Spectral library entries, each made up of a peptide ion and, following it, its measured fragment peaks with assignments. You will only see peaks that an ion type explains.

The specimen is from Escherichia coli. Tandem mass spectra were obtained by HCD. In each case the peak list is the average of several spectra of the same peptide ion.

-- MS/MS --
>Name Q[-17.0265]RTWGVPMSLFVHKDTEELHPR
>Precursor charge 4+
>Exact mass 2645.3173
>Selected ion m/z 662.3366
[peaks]
  mz:197.130 | RelativeIntensity:57 | assignment:internal VP
  mz:201.107 | RelativeIntensity:161 | assignment:internal PM-CO
  mz:201.125 | RelativeIntensity:78 | assignment:internal SL
  mz:229.100 | RelativeIntensity:90 | assignment:internal PM
  mz:233.167 | RelativeIntensity:224 | assignment:internal LF-CO
  mz:244.131 | RelativeIntensity:200 | assignment:internal KD
  mz:261.162 | RelativeIntensity:112 | assignment:internal LF
  mz:266.163 | RelativeIntensity:76 | assignment:internal HK
  mz:272.174 | RelativeIntensity:252 | assignment:y2
  mz:298.124 | RelativeIntensity:79 | assignment:internal PMS-H2O
  mz:316.134 | RelativeIntensity:103 | assignment:internal PMS
  mz:409.234 | RelativeIntensity:123 | assignment:y3
  mz:522.319 | RelativeIntensity:97 | assignment:y4
  mz:555.271 | RelativeIntensity:71 | assignment:b4
  mz:562.795 | RelativeIntensity:91 | assignment:y9++
  mz:612.293 | RelativeIntensity:762 | assignment:b5
  mz:631.323 | RelativeIntensity:275 | assignment:y10++
  mz:646.001 | RelativeIntensity:212 | assignment:y16+++
  mz:651.360 | RelativeIntensity:116 | assignment:y5
  mz:680.856 | RelativeIntensity:107 | assignment:y11++
  mz:683.367 | RelativeIntensity:539 | assignment:a6
  mz:711.362 | RelativeIntensity:1000 | assignment:b6
  mz:754.391 | RelativeIntensity:206 | assignment:y12++
  mz:780.406 | RelativeIntensity:57 | assignment:y6
  mz:810.933 | RelativeIntensity:109 | assignment:y13++
  mz:854.450 | RelativeIntensity:467 | assignment:y14++
  mz:881.454 | RelativeIntensity:140 | assignment:y7
  mz:919.970 | RelativeIntensity:243 | assignment:y15++
  mz:939.459 | RelativeIntensity:72 | assignment:b8
  mz:968.499 | RelativeIntensity:372 | assignment:y16++
  mz:996.480 | RelativeIntensity:287 | assignment:y8
  mz:1008.488 | RelativeIntensity:86 | assignment:b9-H2O
  mz:1026.491 | RelativeIntensity:83 | assignment:b9
  mz:1124.578 | RelativeIntensity:228 | assignment:y9
  mz:1139.574 | RelativeIntensity:67 | assignment:b10
  mz:1261.638 | RelativeIntensity:193 | assignment:y10
  mz:1360.708 | RelativeIntensity:62 | assignment:y11
Confidence: 99%